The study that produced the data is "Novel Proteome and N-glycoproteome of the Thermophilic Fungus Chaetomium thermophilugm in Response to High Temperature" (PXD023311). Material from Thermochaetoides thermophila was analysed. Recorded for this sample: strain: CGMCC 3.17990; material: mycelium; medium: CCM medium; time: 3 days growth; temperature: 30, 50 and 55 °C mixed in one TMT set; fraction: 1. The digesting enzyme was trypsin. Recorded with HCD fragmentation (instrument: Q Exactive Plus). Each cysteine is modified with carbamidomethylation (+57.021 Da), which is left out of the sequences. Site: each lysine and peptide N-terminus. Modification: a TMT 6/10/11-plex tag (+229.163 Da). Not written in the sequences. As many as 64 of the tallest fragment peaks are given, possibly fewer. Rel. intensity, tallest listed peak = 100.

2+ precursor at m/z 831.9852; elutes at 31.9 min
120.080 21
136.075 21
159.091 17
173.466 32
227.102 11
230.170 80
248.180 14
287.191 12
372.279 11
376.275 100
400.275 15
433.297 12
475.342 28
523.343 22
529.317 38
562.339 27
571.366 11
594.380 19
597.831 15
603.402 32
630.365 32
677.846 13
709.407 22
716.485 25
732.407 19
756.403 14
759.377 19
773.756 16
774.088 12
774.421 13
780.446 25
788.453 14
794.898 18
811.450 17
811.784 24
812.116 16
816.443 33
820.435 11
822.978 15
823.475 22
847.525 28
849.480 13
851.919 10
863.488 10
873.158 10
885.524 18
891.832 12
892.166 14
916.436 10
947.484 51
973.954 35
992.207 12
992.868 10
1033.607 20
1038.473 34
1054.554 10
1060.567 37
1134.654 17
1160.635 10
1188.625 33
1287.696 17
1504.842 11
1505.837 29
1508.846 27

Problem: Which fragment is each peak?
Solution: 159.091 immonium W, 230.170 tag ion, 287.191 b1, 372.279 a2, 376.275 y1, 400.275 b2, 475.342 y2, 529.317 b3, 603.402 y3, 630.365 b4, 716.485 y4, 788.453 a5, 816.443 b5, 822.978 precursor-H2O²⁺, 823.475 precursor-NH3²⁺, 847.525 y5, 947.484 b6, 1033.607 y6, 1060.567 b7, 1134.654 y7, 1160.635 a8, 1188.625 b8, 1287.696 b9

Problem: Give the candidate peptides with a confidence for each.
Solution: GLETWMIQVK (prob. 0.99)

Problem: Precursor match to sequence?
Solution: Computed m/z 831.9863, giving -1.3 ppm error.

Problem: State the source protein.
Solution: Nucleoporin NUP152 (NUP152, G0SDP9, Chaetomium thermophilum), residues 1397 to 1406.